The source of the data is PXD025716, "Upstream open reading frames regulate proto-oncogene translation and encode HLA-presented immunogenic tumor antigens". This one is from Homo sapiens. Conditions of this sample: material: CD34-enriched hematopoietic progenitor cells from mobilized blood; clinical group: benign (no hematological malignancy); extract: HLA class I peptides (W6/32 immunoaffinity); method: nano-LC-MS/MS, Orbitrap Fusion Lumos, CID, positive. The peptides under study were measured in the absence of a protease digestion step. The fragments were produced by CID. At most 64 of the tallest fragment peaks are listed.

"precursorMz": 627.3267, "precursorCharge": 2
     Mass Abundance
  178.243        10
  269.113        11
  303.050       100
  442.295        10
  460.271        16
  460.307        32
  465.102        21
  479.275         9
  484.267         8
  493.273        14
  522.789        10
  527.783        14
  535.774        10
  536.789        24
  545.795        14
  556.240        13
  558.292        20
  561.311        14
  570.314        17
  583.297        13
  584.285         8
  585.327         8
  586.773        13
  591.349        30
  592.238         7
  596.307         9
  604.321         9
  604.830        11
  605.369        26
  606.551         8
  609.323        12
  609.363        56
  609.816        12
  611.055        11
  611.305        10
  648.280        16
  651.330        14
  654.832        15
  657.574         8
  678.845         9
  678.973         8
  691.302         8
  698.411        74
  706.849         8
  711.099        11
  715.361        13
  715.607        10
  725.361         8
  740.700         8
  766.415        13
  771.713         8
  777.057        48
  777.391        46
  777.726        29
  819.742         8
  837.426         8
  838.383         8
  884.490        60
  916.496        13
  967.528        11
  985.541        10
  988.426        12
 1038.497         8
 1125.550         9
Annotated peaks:
698.41,b5
884.49,b6
536.79,b8 2+
570.31,RNWI internal
493.27,b7 2+
527.78,b8-H2O 2+
556.24,y4
269.11,y2
967.53,b7-H2O
985.54,b7
1125.55,y8
585.33,b4
484.27,b7-H2O 2+
Proposed sequence: KRNWIWTSY [99%]
Formula: C60H84N16O14
Calculated monoisotopic mass: 1252.6353 Da
Precursor error: +2.8 ppm
Intensity explained: 24%
Bond coverage: 6 of 8
Protein: General transcription factor 3C polypeptide 1 (GTF3C1, Q12789)
Taxon: Homo sapiens